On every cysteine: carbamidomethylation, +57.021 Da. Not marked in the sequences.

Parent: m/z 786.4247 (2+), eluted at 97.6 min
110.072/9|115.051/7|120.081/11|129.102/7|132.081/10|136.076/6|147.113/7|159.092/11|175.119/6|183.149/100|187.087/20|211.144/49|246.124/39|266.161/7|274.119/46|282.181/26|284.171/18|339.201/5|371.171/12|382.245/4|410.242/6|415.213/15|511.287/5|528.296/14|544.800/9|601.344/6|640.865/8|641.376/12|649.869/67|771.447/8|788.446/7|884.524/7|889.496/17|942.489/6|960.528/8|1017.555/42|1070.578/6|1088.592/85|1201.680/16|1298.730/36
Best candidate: AW[+15.9949]PIAGATFILMHK - 75%
Neutral mass: 1570.835 Da
Assignments:
- 110.07: H immonium
- 120.08: F immonium
- 129.10: y1-18
- 147.11: y1
- 159.09: W immonium
- 183.15: int. PI-28
- 211.14: int. PI
- 246.12: a2
- 266.16: y2-18
- 274.12: b2
- 282.18: int. PIA
- 284.17: y2
- 339.20: int. PIAG
- 371.17: b3
- 410.24: int. PIAGA
- 415.21: y3
- 511.29: int. PIAGAT
- 528.30: y4
- 544.80: y10(2+)
- 601.34: y11(2+)
- 640.87: y12-18(2+)
- 641.38: y5
- 649.87: y12(2+)
- 788.45: y6
- 889.50: y7
- 960.53: y8
- 1017.56: y9
- 1070.58: y10-18
- 1088.59: y10
- 1201.68: y11
- 1298.73: y12

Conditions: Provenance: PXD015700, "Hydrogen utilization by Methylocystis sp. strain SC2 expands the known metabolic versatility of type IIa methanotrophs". Sample: Methylocystis hydrogenophila. The sample: strain: SC2; material: cells. Digestion enzyme: trypsin. Instrument of acquisition: Q Exactive.